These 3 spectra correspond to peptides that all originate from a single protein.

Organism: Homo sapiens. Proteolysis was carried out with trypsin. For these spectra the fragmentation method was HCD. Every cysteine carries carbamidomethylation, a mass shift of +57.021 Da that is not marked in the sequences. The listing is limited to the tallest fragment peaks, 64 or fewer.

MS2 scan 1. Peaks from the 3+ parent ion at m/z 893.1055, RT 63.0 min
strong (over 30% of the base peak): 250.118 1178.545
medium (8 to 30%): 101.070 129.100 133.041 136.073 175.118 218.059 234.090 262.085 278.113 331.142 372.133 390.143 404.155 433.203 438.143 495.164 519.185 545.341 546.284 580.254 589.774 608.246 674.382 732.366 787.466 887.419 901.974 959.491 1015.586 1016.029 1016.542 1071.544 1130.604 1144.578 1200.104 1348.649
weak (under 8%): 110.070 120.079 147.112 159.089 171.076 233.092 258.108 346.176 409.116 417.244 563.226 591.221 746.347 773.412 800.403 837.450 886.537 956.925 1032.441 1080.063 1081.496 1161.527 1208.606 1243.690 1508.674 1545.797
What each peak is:
101.07 → Q immonium
133.04 → a1
175.12 → y1
234.09 → a2
262.09 → b2
372.13 → b3-H2O
390.14 → b3
417.24 → y3
519.19 → b4
545.34 → y4
674.38 → y5
773.41 → y13++
787.47 → y6
837.45 → y14++
886.54 → y7
887.42 → precursor-NH3+++
901.97 → y15++
959.49 → y16++
1015.59 → y8
1016.03 → y17++
1071.54 → y18-NH3++
1080.06 → y18++
1130.60 → y9
1144.58 → y19++
1200.10 → y20-NH3++
1208.61 → y20++
1243.69 → y10
1545.80 → y13
Candidates, best first:
* CTQEQLDEKSSQLDEVLEKLER, firm

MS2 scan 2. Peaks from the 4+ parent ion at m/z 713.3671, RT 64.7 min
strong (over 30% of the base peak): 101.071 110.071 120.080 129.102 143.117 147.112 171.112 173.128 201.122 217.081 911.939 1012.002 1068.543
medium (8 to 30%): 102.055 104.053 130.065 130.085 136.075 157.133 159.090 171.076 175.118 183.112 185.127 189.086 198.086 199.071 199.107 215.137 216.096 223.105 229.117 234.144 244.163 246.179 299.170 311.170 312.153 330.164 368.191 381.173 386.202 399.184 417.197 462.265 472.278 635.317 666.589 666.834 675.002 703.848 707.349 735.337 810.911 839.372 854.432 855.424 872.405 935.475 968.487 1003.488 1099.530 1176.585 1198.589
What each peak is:
101.07 → Q immonium
102.06 → E immonium
110.07 → H immonium
129.10 → y1-H2O
130.09 → y1-NH3
143.12 → a2
147.11 → y1
171.08 → int(ST-H2O)
171.11 → b2
173.13 → int(SI-CO)
183.11 → int(SI-H2O)
189.09 → int(ST)
198.09 → int(QS-H2O)
199.07 → int(SE-H2O)
201.12 → int(SI)
215.14 → int(TL)
216.10 → int(QS)
217.08 → int(SE)
229.12 → int(LD)
234.14 → y2
299.17 → b3
312.15 → int(ISE-H2O)
330.16 → int(ISE)
368.19 → b4-H2O
386.20 → b4
417.20 → int(SISE)
635.32 → y11++
675.00 → y18+++
703.85 → y12++
735.34 → y6
810.91 → y14++
854.43 → y15++
872.41 → y7
911.94 → y16++
968.49 → y17++
1003.49 → y18-NH3++
1012.00 → y18++
1068.54 → y19++
1099.53 → y9
1176.59 → y21++
1198.59 → y10
Candidates, best first:
* GLQSISELSLDSTLHAVNLHCNNISK, firm

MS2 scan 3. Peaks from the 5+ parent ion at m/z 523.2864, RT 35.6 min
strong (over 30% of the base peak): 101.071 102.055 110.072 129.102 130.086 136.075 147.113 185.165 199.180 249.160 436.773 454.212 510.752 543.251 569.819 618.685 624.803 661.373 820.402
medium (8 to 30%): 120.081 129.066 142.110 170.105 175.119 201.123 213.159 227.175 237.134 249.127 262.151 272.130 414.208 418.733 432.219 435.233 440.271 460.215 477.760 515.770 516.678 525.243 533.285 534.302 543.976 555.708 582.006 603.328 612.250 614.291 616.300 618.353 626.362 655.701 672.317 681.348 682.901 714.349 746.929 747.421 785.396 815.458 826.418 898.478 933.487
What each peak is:
101.07 → Q immonium
102.06 → a1
110.07 → H immonium
129.10 → y1-H2O
130.09 → y1-NH3
147.11 → y1
272.13 → b4++
414.21 → int(REQ)
440.27 → y3
477.76 → y7++
525.24 → b4-H2O
534.30 → y8++
543.25 → b4
543.98 → y13+++
569.82 → y9++
614.29 → b5
616.30 → b10-NH3++
624.80 → b10++
626.36 → y10++
681.35 → b11++
682.90 → y11++
746.93 → y12++
815.46 → y13++
826.42 → y6
Candidates, best first:
* EREQAQQLHQLLALKEQEHRK, firm

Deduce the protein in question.
Leucine-rich repeat and coiled-coil domain-containing protein 1 (LRRCC1, Q9C099).

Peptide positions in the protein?
GLQSISELSLDSTLHAVNLHCNNISK (32-57), EREQAQQLHQLLALKEQEHRK (570-590), CTQEQLDEKSSQLDEVLEKLER (853-874).

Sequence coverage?
Coverage by residue: 69 of 1032 (7%).